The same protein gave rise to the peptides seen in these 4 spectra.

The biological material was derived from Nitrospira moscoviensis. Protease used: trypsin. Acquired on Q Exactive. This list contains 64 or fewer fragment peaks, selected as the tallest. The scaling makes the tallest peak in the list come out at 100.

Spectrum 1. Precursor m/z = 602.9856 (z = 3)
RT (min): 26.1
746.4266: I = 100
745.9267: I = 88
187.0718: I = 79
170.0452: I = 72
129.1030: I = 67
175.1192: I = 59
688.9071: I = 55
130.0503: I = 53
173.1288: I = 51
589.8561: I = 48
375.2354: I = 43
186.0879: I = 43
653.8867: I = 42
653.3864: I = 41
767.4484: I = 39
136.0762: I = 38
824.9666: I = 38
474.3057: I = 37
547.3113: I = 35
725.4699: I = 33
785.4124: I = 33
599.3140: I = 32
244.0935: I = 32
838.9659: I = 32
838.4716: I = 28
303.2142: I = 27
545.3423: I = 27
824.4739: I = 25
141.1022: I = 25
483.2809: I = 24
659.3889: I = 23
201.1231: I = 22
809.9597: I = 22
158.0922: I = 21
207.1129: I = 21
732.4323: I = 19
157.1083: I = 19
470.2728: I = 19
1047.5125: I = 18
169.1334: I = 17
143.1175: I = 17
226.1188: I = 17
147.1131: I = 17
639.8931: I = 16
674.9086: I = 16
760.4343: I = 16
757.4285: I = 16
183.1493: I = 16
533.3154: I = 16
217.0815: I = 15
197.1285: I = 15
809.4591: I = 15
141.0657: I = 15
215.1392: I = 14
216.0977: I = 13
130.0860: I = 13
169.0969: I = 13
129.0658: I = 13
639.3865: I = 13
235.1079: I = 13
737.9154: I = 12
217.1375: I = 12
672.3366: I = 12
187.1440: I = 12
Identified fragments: 157.11 [y1-H2O], 158.09 [y1-NH3], 173.13 [a2], 175.12 [y1], 201.12 [b2], 375.24 [y3], 474.31 [y4], 545.34 [y5], 659.39 [y6], 672.34 [b6], 760.43 [y7], 785.41 [b7], 1047.51 [b9]
Candidates:
1. SLEREGLFDTNAVLSR	confident

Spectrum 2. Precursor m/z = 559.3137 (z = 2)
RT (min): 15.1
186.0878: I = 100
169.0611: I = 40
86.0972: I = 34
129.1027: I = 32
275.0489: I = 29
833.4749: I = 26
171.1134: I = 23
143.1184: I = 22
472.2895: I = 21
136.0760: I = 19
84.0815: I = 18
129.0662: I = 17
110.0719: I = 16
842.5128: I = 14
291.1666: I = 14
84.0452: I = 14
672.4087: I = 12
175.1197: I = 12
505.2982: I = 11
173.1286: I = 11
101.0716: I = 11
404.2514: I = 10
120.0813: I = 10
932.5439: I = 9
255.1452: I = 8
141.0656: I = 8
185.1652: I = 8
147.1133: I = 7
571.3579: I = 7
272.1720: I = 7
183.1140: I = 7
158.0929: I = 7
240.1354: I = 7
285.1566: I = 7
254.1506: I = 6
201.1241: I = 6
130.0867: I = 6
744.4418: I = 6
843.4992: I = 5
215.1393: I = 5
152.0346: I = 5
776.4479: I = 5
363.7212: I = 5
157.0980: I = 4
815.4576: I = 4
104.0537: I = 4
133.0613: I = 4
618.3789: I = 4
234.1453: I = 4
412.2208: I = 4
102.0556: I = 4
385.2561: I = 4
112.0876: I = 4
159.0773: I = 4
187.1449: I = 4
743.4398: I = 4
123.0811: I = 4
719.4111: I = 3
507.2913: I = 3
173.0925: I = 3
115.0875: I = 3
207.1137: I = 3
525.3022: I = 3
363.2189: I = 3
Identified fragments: 84.05 [imm. Q-NH3], 84.08 [imm. K-NH3], 86.10 [imm. L/I], 101.07 [imm. Q], 129.10 [y1-H2O], 130.09 [y1-NH3], 147.11 [y1], 158.09 [a2], 169.06 [b2-NH3], 186.09 [b2], 234.15 [y2], 285.16 [b3], 291.17 [y3], 404.25 [y4], 505.30 [y5], 618.38 [y6], 776.45 [y8], 815.46 [y9-H2O], 833.47 [y9], 932.54 [y10]
Candidates:
1. GQVGGTLTLGSK	confident

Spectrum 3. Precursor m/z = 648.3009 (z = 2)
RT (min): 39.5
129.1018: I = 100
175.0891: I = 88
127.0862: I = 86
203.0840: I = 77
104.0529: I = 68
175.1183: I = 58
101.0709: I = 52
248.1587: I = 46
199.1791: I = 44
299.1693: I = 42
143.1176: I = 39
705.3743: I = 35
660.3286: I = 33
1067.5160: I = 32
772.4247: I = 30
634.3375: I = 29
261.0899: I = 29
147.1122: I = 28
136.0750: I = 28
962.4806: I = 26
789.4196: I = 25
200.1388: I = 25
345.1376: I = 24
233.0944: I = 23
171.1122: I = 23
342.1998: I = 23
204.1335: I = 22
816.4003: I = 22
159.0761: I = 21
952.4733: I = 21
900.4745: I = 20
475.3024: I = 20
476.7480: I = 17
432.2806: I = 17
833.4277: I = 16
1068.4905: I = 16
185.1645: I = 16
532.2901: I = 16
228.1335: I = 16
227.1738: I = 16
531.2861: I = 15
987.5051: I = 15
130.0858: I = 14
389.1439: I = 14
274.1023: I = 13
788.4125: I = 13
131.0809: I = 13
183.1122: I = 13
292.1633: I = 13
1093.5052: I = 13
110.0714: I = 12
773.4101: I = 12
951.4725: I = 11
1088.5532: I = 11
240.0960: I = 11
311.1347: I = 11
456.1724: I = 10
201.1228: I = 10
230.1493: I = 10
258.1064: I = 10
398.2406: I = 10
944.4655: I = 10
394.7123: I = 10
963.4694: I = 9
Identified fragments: 101.07 [imm. Q], 104.05 [imm. M], 129.10 [y1-H2O], 130.09 [y1-NH3], 147.11 [y1], 175.09 [a2], 203.08 [b2], 230.15 [y2-H2O], 248.16 [y2], 274.10 [int(ASD)], 345.14 [int(ASDA)], 389.14 [int(MEQ)], 432.28 [y4], 634.34 [y6], 705.37 [y7], 816.40 [y8-NH3], 833.43 [y8], 944.47 [y9-H2O], 962.48 [y9], 1093.51 [y10]
Candidates:
1. AMMEQASDAITK	confident

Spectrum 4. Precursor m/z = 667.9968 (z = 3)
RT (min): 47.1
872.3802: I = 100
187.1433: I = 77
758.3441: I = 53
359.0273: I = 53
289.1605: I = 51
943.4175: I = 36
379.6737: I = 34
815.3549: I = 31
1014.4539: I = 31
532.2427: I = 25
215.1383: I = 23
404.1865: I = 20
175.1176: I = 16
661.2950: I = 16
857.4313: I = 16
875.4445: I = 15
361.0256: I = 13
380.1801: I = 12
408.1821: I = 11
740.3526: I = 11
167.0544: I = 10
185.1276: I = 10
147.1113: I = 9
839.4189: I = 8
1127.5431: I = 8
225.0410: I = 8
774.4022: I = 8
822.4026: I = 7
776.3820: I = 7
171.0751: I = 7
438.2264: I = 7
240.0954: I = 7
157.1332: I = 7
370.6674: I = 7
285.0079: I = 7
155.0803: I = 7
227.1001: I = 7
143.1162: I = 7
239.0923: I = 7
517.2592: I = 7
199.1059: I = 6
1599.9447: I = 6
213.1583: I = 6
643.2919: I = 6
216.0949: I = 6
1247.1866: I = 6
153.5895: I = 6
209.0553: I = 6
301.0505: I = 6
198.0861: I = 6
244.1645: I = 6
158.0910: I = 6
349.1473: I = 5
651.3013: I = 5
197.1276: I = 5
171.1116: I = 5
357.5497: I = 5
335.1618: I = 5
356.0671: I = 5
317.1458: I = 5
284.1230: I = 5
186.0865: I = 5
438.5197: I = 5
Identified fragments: 143.12 [int(AV-CO)], 155.08 [int(GP)], 157.13 [int(LA-CO)], 158.09 [y1-NH3], 171.11 [int(AV)], 175.12 [y1], 185.13 [int(LA)], 186.09 [int(AGG)], 187.14 [a2], 197.13 [b2-H2O], 198.09 [int(QS-H2O)], 199.11 [int(PE-CO)], 213.16 [int(VL)], 215.14 [b2], 216.09 [int(QS)], 227.10 [int(PE)], 284.12 [int(GPE)], 289.16 [y3], 317.15 [int(STQ)], 370.67 [y7-H2O^2+], 379.67 [y7^2+], 404.19 [y4], 408.18 [y8^2+], 532.24 [y5], 661.30 [y6], 758.34 [y7], 776.38 [b8], 815.35 [y8], 857.43 [b9-H2O], 872.38 [y9], 875.44 [b9], 943.42 [y10], 1014.45 [y11], 1127.54 [y12]
Candidates:
1. TLSTQSSAVLAAGGPEQDGGR	confident

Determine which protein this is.
histidine kinase (NITMOv2_0569, A0A0K2G7U8).

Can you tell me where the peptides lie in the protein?
TLSTQSSAVLAAGGPEQDGGR (84-104), AMMEQASDAITK (149-160), SLEREGLFDTNAVLSR (161-176), GQVGGTLTLGSK (315-326).

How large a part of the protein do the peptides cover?
10% of the sequence (61 out of 627 residues).